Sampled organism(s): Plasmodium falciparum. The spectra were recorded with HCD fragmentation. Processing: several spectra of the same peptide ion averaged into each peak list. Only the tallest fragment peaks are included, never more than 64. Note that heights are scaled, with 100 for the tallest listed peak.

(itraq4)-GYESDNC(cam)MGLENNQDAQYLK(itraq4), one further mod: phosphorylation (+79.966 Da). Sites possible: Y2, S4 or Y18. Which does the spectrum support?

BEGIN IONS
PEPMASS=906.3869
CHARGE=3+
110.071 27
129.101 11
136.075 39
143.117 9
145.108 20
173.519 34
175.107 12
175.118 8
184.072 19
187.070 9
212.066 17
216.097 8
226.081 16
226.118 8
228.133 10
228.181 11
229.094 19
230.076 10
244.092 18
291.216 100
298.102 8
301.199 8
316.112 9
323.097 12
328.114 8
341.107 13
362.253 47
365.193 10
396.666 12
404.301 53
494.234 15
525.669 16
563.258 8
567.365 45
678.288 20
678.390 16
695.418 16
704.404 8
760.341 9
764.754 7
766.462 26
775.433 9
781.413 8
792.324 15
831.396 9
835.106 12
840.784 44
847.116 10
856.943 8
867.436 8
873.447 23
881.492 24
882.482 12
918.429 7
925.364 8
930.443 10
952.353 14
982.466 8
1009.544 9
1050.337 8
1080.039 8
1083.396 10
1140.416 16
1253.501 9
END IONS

The ion evidence from b2 at 365.193 and b3 at 494.234 matches a modified S4 and not a modification on Y2. Checked against y3 at 567.365, y5 at 766.462 and y6 at 881.492: S4 fits, no fit for Y18. (itraq4)-GYES(ph)DNC(cam)MGLENNQDAQYLK(itraq4), with S4 as the site.

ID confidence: confident
Peak annotations: imm(Y) 136.075 | intact tag 145.108 | int DA 187.070 | int EN-28 216.097 | int EN-18 226.081 | int NN 229.094 | int DN 230.076 | int EN 244.092 | y1 291.216 | b2 365.193 | y2 404.301 | b3 494.234 | b4-98 563.258 | y3 567.365 | b5-98 678.288 | y4-17 678.390 | y4 695.418 | y5 766.462 | b6-98 792.324 | y6 881.492 | y6 M+1 882.482 | b7-98 952.353 | y7 1009.544 | b7 1050.337 | b8-98 1083.396 | b9-98 1140.416 | b10-98 1253.501